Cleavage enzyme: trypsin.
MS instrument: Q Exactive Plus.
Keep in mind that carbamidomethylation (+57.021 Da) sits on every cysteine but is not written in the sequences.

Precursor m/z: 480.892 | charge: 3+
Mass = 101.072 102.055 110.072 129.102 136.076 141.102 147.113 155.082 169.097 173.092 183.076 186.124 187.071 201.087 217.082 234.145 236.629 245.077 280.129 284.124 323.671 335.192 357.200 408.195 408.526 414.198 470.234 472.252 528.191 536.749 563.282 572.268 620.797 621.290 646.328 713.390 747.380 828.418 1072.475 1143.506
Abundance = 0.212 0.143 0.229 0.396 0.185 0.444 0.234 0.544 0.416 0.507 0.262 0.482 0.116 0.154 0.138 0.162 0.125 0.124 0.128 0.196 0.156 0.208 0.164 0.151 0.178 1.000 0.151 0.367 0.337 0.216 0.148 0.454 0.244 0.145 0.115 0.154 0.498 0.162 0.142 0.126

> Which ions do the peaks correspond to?
147.113,y1
234.145,y2
335.192,y3
472.252,y4
236.629,y4^2+
713.390,y6
357.200,y6^2+
828.418,y7
1072.475,y9
536.749,y9^2+
572.268,y10^2+
620.797,y11^2+
414.198,y11^3+
201.087,b2
129.102,y1-H2O
470.234,y8-H2O^2+
183.076,b2-H2O
280.129,b3-H2O
102.055,a1
173.092,a2
141.102,int(AP-CO)
169.097,int(AP)
187.071,int(AD)
217.082,int(DE-CO)
245.077,int(DE)
284.124,int(PAD)
528.191,int(PADED)
101.072,immonium Q
110.072,immonium H

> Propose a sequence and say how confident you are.
EAPADEDLQHTSK (confidence 0.99)